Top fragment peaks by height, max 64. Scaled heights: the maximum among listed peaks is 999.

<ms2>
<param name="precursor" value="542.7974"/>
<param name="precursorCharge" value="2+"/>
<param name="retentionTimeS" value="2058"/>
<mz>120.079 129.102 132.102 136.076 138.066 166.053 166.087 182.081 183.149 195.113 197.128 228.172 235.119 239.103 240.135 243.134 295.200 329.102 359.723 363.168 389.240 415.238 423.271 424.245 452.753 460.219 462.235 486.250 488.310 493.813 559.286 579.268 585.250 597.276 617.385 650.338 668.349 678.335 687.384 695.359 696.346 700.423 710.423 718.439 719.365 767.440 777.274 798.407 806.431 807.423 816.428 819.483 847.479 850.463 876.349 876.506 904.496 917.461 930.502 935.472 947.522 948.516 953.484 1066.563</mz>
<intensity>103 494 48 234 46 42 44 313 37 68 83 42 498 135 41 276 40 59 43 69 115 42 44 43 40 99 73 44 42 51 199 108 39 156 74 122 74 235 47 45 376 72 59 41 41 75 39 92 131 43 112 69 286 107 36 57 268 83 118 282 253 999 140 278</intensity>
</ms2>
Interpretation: HPSFQVKEL - confident
Molecular formula: C50H77N13O14; Bond coverage: 5 of 8
Ions assigned:
132.102	y1
389.240	y3
488.310	y4
850.463	y7
947.522	y8
235.119	b2
597.276	b5
696.346	b6
953.484	b8
243.134	y2-H2O
579.268	b5-H2O
678.335	b6-H2O
806.431	b7-H2O
935.472	b8-H2O
668.349	a6
363.168	internal SFQ
460.219	internal PSFQ
462.235	internal SFQV
559.286	internal PSFQV
687.384	internal PSFQVK
120.079	F immonium

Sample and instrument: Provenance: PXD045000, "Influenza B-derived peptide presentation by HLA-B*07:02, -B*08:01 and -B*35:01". The sample originates from Homo sapiens. Experimental condition: strain: C1R.B*35:01; material: B-lymphoblastoid cells; genotype: transfected with HLA-B*35:01; treatment: uninfected; extract: HLA class I peptides immunopurified with W6/32 antibody; fraction: pool 8. The workflow contained no protease digestion step. Spectra were acquired on Q Exactive.